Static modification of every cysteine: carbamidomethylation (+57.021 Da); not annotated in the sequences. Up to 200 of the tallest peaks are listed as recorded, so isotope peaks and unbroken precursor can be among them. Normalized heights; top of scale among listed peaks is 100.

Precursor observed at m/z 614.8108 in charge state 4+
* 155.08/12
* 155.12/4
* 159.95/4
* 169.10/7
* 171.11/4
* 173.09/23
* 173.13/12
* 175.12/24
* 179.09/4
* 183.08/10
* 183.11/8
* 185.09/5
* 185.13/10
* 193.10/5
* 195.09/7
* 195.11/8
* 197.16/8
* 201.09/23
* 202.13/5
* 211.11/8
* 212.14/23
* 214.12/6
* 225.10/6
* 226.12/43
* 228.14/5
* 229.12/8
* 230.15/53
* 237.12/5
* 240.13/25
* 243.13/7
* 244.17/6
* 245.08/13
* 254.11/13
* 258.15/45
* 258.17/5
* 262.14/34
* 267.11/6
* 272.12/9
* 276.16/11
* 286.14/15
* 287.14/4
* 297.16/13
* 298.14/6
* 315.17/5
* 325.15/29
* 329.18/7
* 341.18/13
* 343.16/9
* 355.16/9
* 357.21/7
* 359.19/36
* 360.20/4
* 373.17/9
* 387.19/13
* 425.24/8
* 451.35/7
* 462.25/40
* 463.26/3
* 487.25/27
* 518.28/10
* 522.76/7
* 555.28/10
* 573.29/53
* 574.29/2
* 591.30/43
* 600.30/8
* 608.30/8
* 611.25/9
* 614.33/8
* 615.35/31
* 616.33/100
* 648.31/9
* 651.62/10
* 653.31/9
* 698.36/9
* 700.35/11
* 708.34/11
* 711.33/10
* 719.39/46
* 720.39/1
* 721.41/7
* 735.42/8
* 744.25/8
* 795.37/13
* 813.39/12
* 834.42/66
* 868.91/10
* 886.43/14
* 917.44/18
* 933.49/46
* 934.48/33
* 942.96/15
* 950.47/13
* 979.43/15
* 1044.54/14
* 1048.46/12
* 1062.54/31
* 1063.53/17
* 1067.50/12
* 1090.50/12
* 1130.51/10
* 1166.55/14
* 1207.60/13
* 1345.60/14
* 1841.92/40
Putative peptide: TKEAAALGSHGNSAVEVDKETVDK (prob. 0.99)
Formula: C102H170N30O40; Theoretical neutral mass: 2455.2191 Da; Matched intensity: 43%; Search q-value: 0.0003; Stretches of unproven order: T1-K2, G8-A14, T21-V22, D23-K24
Annotation:
ion	m/z
y7	834.42
y5-18	573.29
b2	230.15
y6	719.39
y8	933.49
int(LGS)	258.15
y5	591.30
y4	462.25
b3	359.19
y2	262.14
y9	1062.54
int(LGS-18)	240.13
b2-18	212.14
y18^2+	942.96
y17^2+	886.43
y9-18	1044.54
int(SAVE)	387.19
b3-18	341.18
int(EAA-18)	254.11
b6-17	555.28
int(DKE)	373.17
int(EAAA)	343.16
int(DKE-18)	355.16
int(EAA)	272.12
b14^2+	648.31
y9-18^2+	522.76
int(KEA)	329.18
int(AAA)	214.12
b3 isotope	360.20
y4 isotope	463.26
y5-18 isotope	574.29
y6 isotope	720.39

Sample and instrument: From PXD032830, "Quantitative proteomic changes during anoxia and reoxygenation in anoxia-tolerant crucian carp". The study asks how the proteome of the anoxia-tolerant crucian carp responds to anoxia and reoxygenation. Brain, heart and liver from fish kept in normoxia, five days of anoxia, or five days of anoxia plus one day of reoxygenation (six fish per group) were analysed by label-free proteomics. Sample details: organism: Carassius carassius. Peptides were produced with trypsin as the protease. What were the spectra measured on? Q Exactive.